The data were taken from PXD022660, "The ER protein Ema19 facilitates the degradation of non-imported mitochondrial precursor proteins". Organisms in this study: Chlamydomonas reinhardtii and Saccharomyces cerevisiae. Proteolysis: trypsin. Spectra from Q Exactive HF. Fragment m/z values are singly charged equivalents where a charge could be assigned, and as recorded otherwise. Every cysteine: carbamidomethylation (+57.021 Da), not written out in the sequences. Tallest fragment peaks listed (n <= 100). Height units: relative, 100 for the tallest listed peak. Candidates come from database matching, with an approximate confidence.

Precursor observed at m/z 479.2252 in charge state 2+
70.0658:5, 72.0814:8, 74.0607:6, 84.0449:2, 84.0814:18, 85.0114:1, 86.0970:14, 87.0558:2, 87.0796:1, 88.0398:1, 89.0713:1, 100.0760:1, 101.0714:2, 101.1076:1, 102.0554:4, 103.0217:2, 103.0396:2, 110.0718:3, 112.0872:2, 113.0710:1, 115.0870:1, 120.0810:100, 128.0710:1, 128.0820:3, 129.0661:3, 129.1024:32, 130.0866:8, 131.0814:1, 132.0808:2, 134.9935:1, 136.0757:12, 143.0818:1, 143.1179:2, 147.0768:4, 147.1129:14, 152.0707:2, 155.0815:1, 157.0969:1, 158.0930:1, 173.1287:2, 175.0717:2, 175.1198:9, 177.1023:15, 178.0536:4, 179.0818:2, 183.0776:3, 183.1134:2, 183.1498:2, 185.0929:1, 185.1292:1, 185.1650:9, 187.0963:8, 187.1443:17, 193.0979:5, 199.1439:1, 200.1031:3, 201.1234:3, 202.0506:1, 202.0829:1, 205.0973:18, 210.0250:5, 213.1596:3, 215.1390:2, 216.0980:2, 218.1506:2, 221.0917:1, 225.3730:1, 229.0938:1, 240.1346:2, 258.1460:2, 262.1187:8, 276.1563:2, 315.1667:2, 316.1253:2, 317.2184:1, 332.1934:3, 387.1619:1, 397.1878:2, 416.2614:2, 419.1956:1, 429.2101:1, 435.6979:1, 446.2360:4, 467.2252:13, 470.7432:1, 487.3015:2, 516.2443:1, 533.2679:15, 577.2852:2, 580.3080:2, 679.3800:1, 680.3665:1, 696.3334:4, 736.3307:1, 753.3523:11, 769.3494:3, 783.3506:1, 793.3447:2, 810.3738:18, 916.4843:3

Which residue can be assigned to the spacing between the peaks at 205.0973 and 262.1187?
Gap: 57.0214 | Match: glycine (G) | Residue mass: 57.0215

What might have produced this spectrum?
FGGYSNNAK
Match confidence: firm

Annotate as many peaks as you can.
immonium K-NH3 84.08; immonium N 87.06; immonium K 101.11; immonium F 120.08; y1-H2O 129.10; y1-NH3 130.09; immonium Y 136.08; y1 147.11; a2 177.10; internal GY-CO 193.10; y2-NH3 201.12; internal SN 202.08; b2 205.10; y2 218.15; internal GY 221.09; internal NN 229.09; b3 262.12; y3-NH3 315.17; internal SNN 316.13; y3 332.19; internal SNNA 387.16; y4-NH3 429.21; y4 446.24; y5-NH3 516.24; y5 533.27; y6 696.33; y7-NH3 736.33; y7 753.35; y8-NH3 793.34; y8 810.37

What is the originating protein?
Trehalose synthase complex regulatory subunit TPS3 (TPS3, P38426, Saccharomyces cerevisiae), residues 288 to 296.

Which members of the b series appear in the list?
b2 and b3.